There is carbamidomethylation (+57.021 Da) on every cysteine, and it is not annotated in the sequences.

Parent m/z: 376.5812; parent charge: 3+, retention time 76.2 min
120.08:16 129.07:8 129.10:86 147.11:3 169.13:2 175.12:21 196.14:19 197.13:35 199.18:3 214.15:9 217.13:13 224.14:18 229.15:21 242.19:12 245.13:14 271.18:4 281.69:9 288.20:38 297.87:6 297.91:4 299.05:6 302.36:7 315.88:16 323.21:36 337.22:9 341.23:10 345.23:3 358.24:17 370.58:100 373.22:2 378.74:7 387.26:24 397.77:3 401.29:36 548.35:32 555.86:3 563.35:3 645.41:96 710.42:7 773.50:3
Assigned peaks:
immonium F 120.08
y(1) 175.12
a(2) 214.15
internal PF-CO 217.13
b(2)-H2O 224.14
internal IK 242.19
internal PF 245.13
y(2)-NH3 271.18
b(5)-H2O(2+) 281.69
y(2) 288.20
y(5)(2+) 323.21
b(3)-H2O 337.22
prec-H2O(3+) 370.58
internal KPF 373.22
y(6)-NH3(2+) 378.74
y(6)(2+) 387.26
y(3) 401.29
y(4) 548.35
b(5)-NH3 563.35
y(5) 645.41
b(6)-NH3 710.42
y(6) 773.50
Plausible peptides: {"QIIKPFILR": "high"}
Molecular formula: C55H94N14O11; Backbone bonds with an ion: 6 of 8; Protein match: SWI/SNF-related matrix-associated actin-dependent regulator of chromatin subfamily A containing DEAD/H box 1 (SMARCAD1, Q9H4L7); Residues: 713-721; Organism: Homo sapiens; Observed mass: 1126.722 Da; Residues whose order the peaks leave open: Q1-I3

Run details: Species sampled: Homo sapiens. Recorded for this sample: material: cultured breast cancer cells. Protein digestion was performed with trypsin. Peptide fragmentation: HCD.